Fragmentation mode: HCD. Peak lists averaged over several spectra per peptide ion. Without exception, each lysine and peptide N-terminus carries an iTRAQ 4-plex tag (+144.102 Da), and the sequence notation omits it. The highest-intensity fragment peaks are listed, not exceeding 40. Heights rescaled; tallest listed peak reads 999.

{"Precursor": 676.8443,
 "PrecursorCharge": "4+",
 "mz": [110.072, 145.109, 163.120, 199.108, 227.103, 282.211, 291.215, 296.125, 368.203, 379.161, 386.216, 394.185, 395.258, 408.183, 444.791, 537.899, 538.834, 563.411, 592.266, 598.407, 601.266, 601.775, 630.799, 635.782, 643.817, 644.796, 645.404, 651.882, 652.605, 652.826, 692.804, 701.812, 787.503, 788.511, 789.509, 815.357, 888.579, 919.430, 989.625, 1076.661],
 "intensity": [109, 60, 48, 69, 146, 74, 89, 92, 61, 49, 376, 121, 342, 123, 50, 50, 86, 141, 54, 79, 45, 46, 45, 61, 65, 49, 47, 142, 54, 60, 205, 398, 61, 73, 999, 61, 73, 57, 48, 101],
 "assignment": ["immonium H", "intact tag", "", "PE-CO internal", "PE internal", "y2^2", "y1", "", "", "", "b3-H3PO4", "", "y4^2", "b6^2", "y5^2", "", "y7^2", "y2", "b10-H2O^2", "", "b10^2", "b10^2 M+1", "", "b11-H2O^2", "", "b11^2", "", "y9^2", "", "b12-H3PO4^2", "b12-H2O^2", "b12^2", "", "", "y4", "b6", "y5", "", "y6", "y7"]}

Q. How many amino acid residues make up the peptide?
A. Its length is 21 residues.

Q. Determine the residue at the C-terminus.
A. K = lysine.

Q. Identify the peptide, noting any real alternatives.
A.
1. ATS(ph)PPHLDGTSNPESTVPEKK, fairly confident
2. AT(ph)SPPHLDGTSNPESTVPEKK, doubtful
Localization is not certain.

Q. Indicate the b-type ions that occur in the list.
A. b6, b10, b11 and b12.

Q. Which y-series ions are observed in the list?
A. y1, y2, y4, y5, y6, y7 and y9.

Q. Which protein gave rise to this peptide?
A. Protein PML (Pml, Q60953), residues 526 to 546.

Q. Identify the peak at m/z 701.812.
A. Peak at m/z 701.812, assigned b12^2: the first 12 residues (ATSPPHLDGTSN), charge 2+.